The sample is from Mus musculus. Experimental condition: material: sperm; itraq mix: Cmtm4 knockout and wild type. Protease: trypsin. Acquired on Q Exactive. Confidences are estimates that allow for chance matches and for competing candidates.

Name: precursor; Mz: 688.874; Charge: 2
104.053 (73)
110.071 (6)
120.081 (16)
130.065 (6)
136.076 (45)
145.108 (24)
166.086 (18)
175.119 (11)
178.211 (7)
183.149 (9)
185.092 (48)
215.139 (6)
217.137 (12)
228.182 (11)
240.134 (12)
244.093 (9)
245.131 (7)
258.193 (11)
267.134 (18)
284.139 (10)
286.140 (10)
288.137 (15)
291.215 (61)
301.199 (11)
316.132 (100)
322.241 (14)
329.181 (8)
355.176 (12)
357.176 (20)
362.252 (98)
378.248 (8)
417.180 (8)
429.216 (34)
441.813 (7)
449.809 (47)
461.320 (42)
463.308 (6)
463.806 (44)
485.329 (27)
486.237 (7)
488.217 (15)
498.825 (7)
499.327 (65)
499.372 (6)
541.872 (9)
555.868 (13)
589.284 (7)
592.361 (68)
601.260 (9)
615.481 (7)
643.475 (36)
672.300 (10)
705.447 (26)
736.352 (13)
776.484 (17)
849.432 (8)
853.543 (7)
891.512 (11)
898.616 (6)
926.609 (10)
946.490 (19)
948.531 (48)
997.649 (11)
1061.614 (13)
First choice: (ac)-AAMLGDAIMVAK(itraq4)
Chance of being right: 99%
Modifications: acetylation on the N-terminus and an iTRAQ 4-plex tag on K12; Share of listed intensity explained: 56%; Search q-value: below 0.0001; Source protein: Atypical kinase COQ8A, mitochondrial (Coq8a, Q60936); Residues the ladder does not order: A1-A2
What each peak is:
M immonium	104.05
intact tag	145.11
b2	185.09
internal ML-CO	217.14
internal GDA	244.09
internal ML	245.13
internal LGD	286.14
a3	288.14
y1	291.22
b3	316.13
internal LGDA	357.18
y2	362.25
internal MLGD	417.18
b4	429.22
y3	461.32
b5	486.24
y4	592.36
b6	601.26
b7	672.30
y5	705.45
y6	776.48
y7	891.51
y8	948.53
y9	1061.61